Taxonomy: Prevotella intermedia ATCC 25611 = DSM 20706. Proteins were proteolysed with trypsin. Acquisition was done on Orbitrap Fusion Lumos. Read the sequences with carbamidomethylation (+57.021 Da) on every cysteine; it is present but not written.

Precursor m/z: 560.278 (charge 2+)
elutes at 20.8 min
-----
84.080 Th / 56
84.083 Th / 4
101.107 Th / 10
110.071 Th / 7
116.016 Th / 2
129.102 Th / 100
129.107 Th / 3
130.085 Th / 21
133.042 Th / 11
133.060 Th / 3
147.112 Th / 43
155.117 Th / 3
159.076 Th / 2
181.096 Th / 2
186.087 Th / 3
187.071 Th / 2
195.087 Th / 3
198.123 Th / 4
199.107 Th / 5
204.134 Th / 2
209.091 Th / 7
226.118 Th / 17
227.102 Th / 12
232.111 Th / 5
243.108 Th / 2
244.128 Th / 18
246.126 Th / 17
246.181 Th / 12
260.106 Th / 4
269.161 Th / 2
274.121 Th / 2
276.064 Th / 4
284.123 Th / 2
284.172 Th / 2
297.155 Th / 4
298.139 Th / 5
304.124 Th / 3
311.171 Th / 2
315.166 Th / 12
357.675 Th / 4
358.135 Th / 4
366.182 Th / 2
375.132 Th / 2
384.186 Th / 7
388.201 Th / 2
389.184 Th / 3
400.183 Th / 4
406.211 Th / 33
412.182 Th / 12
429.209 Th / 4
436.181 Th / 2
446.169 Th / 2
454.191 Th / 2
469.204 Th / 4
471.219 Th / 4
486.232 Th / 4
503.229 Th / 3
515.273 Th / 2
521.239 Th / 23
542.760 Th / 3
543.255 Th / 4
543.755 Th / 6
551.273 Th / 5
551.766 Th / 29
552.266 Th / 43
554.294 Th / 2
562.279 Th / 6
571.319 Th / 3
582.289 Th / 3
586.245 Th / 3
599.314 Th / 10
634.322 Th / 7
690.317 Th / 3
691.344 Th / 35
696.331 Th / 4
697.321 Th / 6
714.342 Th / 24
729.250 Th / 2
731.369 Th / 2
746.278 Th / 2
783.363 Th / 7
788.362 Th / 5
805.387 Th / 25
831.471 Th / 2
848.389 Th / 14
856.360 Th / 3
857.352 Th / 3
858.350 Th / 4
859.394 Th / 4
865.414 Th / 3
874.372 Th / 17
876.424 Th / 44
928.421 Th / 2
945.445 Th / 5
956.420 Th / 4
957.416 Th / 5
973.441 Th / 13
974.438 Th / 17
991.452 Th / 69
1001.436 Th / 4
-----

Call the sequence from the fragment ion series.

Precursor m/z = 560.278, charge = 2+, neutral mass = 1118.541 Da.

Reading from the C-terminal end, the y series starts at water plus a proton (19.018):
y1 147.112: +128.094 = K
y2 246.181: +99.069 = V
y3 406.211: +160.030 = C(+57.02)
y4 521.239: +115.028 = D
y5 634.322: +113.083 = L/I
y6 691.344: +57.022 = G
y7 805.387: +114.043 = N
y8 876.424: +71.037 = A
y9 991.452: +115.028 = D
Interval from the last y ion to the full peptide (MH+): 128.10 = K

For the b series, read from the N-terminus and start from a proton (1.007):
b2 244.128: +243.121 = a gap that fits D + K, or G + W, or R + S (order open)
b3 315.166: +71.038 = A
b4 429.209: +114.043 = N
b5 486.232: +57.023 = G
b6 599.314: +113.082 = L/I
b7 714.342: +115.028 = D
b8 874.372: +160.030 = C(+57.02)
b9 973.441: +99.069 = V
Delta (MH+ - H2O - last b): 128.10 = K

The peptide matched here is KDANGLDCVK; its mass is calculated as 1118.539 Da. The mass differences alone cannot distinguish L from I.

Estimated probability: 99%
Fragment matches: [(84.080, "immonium K-NH3"), (101.107, "a(1)"), (129.102, "y(1)-H2O"), (130.085, "y(1)-NH3"), (133.042, "immonium C(cam)"), (147.112, "y(1)"), (159.076, "int(DA-CO)"), (186.087, "int(AN)"), (187.071, "int(DA)"), (226.118, "b(2)-H2O"), (227.102, "b(2)-NH3"), (232.111, "int(CV-CO)"), (243.108, "int(ANG)"), (244.128, "b(2)"), (246.181, "y(2)"), (260.106, "int(CV)"), (276.064, "int(DC)"), (297.155, "b(3)-H2O"), (298.139, "b(3)-NH3"), (315.166, "b(3)"), (357.675, "b(7)++"), (358.135, "int(DANG)"), (375.132, "int(DCV)"), (388.201, "y(3)-H2O"), (389.184, "y(3)-NH3"), (400.183, "int(NGLD)"), (406.211, "y(3)"), (412.182, "b(4)-NH3"), (429.209, "b(4)"), (446.169, "int(GLDC)"), (469.204, "b(5)-NH3"), (486.232, "b(5)"), (503.229, "y(4)-H2O"), (521.239, "y(4)"), (551.273, "p-H2O++"), (551.766, "p-NH3++"), (571.319, "a(6)"), (582.289, "b(6)-NH3"), (599.314, "b(6)"), (634.322, "y(5)"), (691.344, "y(6)"), (696.331, "b(7)-H2O"), (697.321, "b(7)-NH3"), (714.342, "b(7)"), (788.362, "y(7)-NH3"), (805.387, "y(7)"), (856.360, "b(8)-H2O"), (857.352, "b(8)-NH3"), (859.394, "y(8)-NH3"), (874.372, "b(8)"), (876.424, "y(8)"), (945.445, "a(9)"), (956.420, "b(9)-NH3"), (957.416, "b(9)-NH3 iso1"), (973.441, "b(9)"), (991.452, "y(9)")]